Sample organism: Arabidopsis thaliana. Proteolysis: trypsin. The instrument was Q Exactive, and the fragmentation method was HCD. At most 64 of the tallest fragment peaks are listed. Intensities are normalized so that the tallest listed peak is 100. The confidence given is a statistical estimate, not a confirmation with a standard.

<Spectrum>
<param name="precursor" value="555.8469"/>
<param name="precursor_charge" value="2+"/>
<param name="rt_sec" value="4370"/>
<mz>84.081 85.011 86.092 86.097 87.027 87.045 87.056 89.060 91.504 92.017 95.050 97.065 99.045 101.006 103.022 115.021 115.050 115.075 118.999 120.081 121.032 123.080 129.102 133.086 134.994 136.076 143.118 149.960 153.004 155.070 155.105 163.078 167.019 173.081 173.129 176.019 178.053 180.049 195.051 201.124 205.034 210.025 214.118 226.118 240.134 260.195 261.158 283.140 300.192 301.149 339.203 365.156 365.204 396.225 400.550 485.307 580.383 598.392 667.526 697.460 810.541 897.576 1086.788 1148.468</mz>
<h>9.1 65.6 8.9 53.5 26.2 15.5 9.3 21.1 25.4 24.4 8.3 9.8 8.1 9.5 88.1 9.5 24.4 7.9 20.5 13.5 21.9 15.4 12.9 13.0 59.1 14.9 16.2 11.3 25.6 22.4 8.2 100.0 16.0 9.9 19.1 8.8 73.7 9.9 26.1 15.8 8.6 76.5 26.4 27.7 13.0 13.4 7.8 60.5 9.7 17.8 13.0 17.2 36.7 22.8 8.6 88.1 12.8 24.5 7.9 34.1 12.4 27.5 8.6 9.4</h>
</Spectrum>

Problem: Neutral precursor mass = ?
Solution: By the relation M = (m/z − 1.00728) × 2, M is 1109.679 Da.

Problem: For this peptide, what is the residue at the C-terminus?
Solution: Lysine [K].

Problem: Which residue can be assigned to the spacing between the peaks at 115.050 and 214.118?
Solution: The step is 99.068; valine (V) has residue mass 99.068 and matches it.

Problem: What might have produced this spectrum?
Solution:
  (carb)-AVSLVLPQLK [fairly confident, 85%]

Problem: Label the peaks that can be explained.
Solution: 84.081 Imm-K-NH3; 86.097 Imm-L/I; 87.056 a1; 115.050 b1; 129.102 y1-H2O; 214.118 b2; 260.195 y2; 283.140 b3-H2O; 300.192 internal VSL; 301.149 b3; 339.203 internal LPQ; 396.225 b4-H2O; 485.307 y4; 598.392 y5; 697.460 y6; 810.541 y7; 897.576 y8

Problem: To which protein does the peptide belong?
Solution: Glyceraldehyde-3-phosphate dehydrogenase GAPB, chloroplastic (GAPB, P25857), residues 298 to 307 (shared; other genes: 2).